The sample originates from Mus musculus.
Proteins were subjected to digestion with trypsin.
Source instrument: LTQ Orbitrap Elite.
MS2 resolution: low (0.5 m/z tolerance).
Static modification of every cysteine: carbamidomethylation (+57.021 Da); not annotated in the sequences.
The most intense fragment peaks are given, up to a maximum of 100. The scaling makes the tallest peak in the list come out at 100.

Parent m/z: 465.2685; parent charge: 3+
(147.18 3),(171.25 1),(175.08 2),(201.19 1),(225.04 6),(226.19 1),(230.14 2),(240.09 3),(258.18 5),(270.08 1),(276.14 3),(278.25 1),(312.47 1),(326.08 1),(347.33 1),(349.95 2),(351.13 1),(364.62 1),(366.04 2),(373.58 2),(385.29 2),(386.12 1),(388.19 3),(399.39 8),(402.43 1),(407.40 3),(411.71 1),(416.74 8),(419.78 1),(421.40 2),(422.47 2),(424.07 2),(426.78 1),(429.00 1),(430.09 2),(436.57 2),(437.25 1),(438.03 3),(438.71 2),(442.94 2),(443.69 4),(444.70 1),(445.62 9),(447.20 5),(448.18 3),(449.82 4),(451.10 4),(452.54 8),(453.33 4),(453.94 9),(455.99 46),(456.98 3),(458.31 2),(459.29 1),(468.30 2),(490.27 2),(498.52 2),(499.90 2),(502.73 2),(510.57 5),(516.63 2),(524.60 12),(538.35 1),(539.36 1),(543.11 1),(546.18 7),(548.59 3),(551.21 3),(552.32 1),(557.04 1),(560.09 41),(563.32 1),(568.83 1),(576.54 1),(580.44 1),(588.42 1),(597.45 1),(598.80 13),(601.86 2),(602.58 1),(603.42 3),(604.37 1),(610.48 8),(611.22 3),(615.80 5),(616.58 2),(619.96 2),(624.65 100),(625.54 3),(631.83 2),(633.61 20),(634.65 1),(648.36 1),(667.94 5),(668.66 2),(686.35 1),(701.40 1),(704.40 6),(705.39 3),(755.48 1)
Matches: {"RLERLEHLAEK": "99%"}
PTMs: none | Error: -0.1 ppm | Bond coverage: 4 of 10 | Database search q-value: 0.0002 | Source protein: Alpha-actinin-2 (Actn2, Q9JI91) | Organism: Mus musculus | Observed mass: 1392.784 Da | Stretches of unproven order: R1-E3, R4-L8
Marked peaks:
b_10 2+ 624.65
b_9 2+ 560.09
b_8 2+ 524.60
b_6 2+ or b_3 399.39
y_2-H2O 258.18
y_1 147.18
y_2 276.14
y_8 2+ 498.52